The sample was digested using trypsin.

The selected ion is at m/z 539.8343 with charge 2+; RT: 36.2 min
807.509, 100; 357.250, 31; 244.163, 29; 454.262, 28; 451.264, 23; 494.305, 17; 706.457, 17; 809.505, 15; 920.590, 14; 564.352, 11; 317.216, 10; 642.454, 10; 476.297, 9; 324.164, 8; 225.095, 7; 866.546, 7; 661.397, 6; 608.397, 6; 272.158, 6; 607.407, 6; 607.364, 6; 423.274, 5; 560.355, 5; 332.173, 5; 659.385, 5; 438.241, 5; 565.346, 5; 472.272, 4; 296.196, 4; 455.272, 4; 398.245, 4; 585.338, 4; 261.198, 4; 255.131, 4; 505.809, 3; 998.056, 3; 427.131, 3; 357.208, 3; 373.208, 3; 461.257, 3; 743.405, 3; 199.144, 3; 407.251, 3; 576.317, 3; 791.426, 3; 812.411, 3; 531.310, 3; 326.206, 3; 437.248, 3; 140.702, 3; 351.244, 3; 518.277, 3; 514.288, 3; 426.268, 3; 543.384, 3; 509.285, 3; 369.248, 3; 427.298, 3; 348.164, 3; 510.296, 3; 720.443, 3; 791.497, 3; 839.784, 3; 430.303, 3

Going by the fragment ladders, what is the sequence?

A neutral mass of 1077.654 Da follows from the precursor at m/z 539.8343 with charge 2+.

Here is the y series, read from the C-terminus and starting from water plus a proton (19.018):
y 357.250: +338.232 = a gap, not read here
y 494.305: +137.055 = H
y 706.457: +212.152 = tentatively L/I + V, order unknown
y 807.509: +101.052 = T
y 920.590: +113.081 = L/I
Interval from the last y ion to the full peptide (MH+): 158.07 = T with the terminal +57.02

b-ion ladder, read starting at the N-terminus, from a single proton (1.007):
b 272.158: +271.151 = a gap, not read here
b 373.208: +101.050 = T
b 472.272: +99.064 = V

Given the precursor mass, the b ion at 472.272 and the y ion at 494.305 break bonds that are 113.09 apart: L/I

Combined: [+57.0215]-TLTVLH[338.232]. These steps give only the mass of each gap. I and L are not distinguished.

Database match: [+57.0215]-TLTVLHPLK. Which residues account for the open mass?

- PLK: calculated 338.232, observed 338.232
Whole peptide: calculated 1077.655 Da, measured 1077.654.

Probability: 90%
Fragment ions: 244.163 [a2], 272.158 [b2], 357.250 [y3], 373.208 [b3], 451.264 [int TVLH], 454.262 [b4-H2O], 472.272 [b4], 476.297 [y4-H2O], 494.305 [y4], 706.457 [y6], 807.509 [y7], 920.590 [y8]